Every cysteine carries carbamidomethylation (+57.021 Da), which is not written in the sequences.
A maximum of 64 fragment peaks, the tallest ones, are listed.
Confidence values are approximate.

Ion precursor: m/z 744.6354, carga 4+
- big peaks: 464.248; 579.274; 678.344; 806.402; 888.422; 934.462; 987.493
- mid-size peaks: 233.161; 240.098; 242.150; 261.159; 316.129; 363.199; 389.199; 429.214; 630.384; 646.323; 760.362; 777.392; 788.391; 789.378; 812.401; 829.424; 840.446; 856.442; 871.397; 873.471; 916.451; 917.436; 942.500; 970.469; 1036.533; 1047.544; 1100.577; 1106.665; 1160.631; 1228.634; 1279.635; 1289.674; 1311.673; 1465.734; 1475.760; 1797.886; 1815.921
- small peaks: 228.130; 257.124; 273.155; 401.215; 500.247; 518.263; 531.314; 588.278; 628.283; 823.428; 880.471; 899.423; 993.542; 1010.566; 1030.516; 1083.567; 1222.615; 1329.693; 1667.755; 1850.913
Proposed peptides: no confident match

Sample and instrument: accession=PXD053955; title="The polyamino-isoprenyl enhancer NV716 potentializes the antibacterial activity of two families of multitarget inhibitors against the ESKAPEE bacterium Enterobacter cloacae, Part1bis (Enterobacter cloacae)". The sample originates from Enterobacter cloacae. The sample: strain: ATCC 23355; material: cell lysate; extract: streptavidin enrichment of click-labelled proteins. The digestion used trypsin. The mass spectrometer used for acquisition was Q Exactive Plus. Note that fragments of known charge are reported as if singly charged.